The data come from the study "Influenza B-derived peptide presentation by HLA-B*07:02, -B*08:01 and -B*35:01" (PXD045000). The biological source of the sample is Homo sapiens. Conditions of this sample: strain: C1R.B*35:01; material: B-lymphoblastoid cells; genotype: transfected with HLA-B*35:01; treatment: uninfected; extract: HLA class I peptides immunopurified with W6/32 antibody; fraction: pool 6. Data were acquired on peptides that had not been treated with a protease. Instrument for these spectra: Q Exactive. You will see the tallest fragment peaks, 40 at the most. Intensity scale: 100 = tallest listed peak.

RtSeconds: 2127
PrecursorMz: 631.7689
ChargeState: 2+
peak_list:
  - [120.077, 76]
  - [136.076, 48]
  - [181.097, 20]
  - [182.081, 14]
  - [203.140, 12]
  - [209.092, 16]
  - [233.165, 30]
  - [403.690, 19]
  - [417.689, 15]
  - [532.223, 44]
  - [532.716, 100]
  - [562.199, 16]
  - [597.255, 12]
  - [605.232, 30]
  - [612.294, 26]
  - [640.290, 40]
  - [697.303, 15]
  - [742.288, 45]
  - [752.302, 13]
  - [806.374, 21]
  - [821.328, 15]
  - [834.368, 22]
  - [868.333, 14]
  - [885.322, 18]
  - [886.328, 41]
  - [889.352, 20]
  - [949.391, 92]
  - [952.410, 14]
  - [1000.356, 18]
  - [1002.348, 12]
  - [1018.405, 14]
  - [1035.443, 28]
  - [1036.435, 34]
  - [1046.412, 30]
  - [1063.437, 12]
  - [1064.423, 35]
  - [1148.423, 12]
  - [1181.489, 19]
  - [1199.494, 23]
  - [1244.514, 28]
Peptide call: EPFFHGHDNY (99%)
PTMs: none; Monoisotopic mass: 1261.5152 Da; Intensity explained: 54%; Source protein: Casein kinase II subunit alpha (CSNK2A1, P68400); Order not shown by the fragments: E1-P2, G6-N9
Peak annotations: 182.081 is y1, 605.232 is y5, 742.288 is y6, 889.352 is y7, 1036.435 is y8, 1018.405 is y8-H2O, 209.092 is b2-H2O, 640.290 is b5-H2O, 697.303 is b6-H2O, 834.368 is b7-H2O, 417.689 is b7-H2O^2, 949.391 is b8-H2O, 1063.437 is b9-H2O, 1064.423 is b9-NH3, 532.223 is b9-H2O^2, 532.716 is b9-NH3^2, 136.076 is immonium Y